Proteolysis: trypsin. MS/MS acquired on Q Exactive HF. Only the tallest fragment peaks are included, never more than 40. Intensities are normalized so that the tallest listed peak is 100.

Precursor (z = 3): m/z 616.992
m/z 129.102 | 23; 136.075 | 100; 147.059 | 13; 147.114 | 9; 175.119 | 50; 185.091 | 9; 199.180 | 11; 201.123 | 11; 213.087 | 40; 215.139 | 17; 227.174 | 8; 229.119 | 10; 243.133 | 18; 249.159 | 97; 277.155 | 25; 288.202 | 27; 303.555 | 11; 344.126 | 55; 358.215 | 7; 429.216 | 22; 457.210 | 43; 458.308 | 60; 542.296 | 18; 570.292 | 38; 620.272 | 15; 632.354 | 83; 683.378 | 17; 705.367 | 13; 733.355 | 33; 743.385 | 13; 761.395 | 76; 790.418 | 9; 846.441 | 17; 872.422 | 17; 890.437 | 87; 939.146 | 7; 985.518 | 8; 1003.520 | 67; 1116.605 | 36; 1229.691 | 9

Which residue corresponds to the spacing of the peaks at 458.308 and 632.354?
The distance between the peaks is 174.046, which fits the residue mass of cysteine (C) with propionamide, 174.046.

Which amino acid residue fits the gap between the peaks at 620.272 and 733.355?
A gap of 113.083 fits leucine or isoleucine (L/I), residue mass 113.084.

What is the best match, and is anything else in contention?
YLPDMLLLEEC(+71.04)GLLR
Confidence: confident, 99%

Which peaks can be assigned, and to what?
136.075: immonium Y, 175.119: y1, 185.091: PD-CO internal, 199.180: LL-CO internal, 213.087: PD internal, 215.139: LE-CO internal, 227.174: LL internal, 243.133: LE internal, 249.159: a2, 277.155: b2, 288.202: y2, 344.126: PDM internal, 358.215: MLL internal, 457.210: LPDM internal, 458.308: y4, 570.292: PDMLL internal, 620.272: b5, 632.354: y5, 683.378: PDMLLL internal, 705.367: a6, 733.355: b6, 743.385: y6-H2O, 761.395: y6, 846.441: b7, 872.422: y7-H2O, 890.437: y7, 985.518: y8-H2O, 1003.520: y8, 1116.605: y9, 1229.691: y10

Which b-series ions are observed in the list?
b2, b5, b6 and b7.

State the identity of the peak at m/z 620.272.
That peak, m/z 620.272, is b5: the first 5 residues (YLPDM), charge 1+.

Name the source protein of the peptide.
Catechol O-methyltransferase (COMT, A7MBI7), residues 198 to 212.

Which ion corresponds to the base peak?
For m/z 136.075, the assignment is immonium Y: the immonium ion of tyrosine.